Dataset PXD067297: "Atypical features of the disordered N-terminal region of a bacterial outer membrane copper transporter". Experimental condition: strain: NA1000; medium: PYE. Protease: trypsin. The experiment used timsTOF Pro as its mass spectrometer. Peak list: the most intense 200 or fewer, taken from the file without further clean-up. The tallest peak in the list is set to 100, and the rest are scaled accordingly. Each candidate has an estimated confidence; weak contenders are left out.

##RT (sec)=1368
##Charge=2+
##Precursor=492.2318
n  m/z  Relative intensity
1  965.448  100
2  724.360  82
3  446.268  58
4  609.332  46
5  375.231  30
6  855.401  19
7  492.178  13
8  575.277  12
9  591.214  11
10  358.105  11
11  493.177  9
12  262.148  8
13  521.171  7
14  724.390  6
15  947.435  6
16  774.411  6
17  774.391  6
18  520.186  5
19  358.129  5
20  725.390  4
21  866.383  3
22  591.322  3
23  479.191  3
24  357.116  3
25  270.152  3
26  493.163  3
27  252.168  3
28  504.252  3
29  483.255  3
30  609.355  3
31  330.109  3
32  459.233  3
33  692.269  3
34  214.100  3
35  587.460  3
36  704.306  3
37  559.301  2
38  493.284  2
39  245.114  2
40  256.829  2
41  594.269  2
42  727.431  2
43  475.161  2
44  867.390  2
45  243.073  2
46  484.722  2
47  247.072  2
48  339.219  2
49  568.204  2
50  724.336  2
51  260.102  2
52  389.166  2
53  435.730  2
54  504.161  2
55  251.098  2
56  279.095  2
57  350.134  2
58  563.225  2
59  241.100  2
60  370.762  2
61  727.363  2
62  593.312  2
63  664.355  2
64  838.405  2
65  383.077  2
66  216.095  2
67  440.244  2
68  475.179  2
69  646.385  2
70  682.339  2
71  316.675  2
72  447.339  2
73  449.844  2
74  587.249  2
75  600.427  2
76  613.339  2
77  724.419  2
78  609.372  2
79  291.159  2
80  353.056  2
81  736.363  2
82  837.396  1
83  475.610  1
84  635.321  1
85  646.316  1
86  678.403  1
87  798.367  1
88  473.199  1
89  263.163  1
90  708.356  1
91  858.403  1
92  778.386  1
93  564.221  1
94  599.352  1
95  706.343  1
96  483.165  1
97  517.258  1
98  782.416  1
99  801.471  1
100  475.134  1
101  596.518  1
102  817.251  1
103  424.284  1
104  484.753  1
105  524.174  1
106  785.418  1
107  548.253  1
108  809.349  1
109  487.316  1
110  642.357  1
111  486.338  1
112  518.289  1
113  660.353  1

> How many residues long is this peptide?
8 residues long.

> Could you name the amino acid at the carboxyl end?
R, that is, arginine.

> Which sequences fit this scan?
- QMDYALSR, 0.99

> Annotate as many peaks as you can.
  262.148 y2
  375.231 y3
  446.268 y4
  609.332 y5
  724.360 y6
  855.401 y7
  260.102 b2
  809.349 b7
  591.322 y5-18
  706.343 y6-18
  837.396 y7-18
  243.073 b2-17
  357.116 b3-18
  358.105 b3-17
  520.186 b4-18
  521.171 b4-17
  591.214 b5-18
  704.306 b6-18
  247.072 int. MD
  279.095 int. DY
  350.134 int. DYA

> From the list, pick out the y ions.
y2, y3, y4, y5, y6 and y7.

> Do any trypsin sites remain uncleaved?
There are none.

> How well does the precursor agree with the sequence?
The calculated m/z comes out at 492.2344, for an error of -5.3 ppm.

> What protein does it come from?
Tas protein (CCNA_03777, A0A0H3CEA3), residues 35 to 42.